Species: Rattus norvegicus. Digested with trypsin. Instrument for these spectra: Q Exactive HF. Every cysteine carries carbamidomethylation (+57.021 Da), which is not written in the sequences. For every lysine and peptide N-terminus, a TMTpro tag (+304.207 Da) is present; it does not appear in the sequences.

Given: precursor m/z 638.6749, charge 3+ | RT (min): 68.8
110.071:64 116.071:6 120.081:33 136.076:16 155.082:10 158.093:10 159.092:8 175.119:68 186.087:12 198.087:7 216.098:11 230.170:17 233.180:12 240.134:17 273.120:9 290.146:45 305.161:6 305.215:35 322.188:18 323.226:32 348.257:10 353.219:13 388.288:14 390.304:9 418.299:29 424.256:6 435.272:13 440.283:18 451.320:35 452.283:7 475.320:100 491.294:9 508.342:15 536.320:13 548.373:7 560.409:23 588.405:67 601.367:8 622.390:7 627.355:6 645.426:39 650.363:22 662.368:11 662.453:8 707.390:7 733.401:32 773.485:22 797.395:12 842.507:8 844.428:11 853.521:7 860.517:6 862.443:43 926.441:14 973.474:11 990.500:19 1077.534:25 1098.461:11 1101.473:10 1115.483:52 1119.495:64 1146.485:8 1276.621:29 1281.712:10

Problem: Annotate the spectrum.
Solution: [(175.119, "y1"), (322.188, "y2"), (435.272, "y3"), (536.320, "y4"), (650.363, "y5"), (797.395, "y6"), (926.441, "y7"), (418.299, "b1"), (475.320, "b2"), (588.405, "b3"), (645.426, "b4"), (773.485, "b5"), (860.517, "b6"), (158.093, "y1-NH3"), (305.161, "y2-NH3"), (733.401, "y6-CH4SO"), (862.443, "y7-CH4SO"), (990.500, "y8-CH4SO"), (1077.534, "y9-CH4SO"), (842.507, "b6-H2O"), (390.304, "a1"), (560.409, "a3"), (273.120, "internal-GQS"), (120.081, "imm(F)"), (305.215, "tag ion")]

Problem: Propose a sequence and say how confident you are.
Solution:
1) LGIGQSQEM[Oxidation]NTLFR (prob. 99%)

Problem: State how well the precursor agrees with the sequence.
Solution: We calculate m/z 638.6740, so the error is +1.4 ppm.

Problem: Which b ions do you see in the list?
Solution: b1, b2, b3, b4, b5 and b6.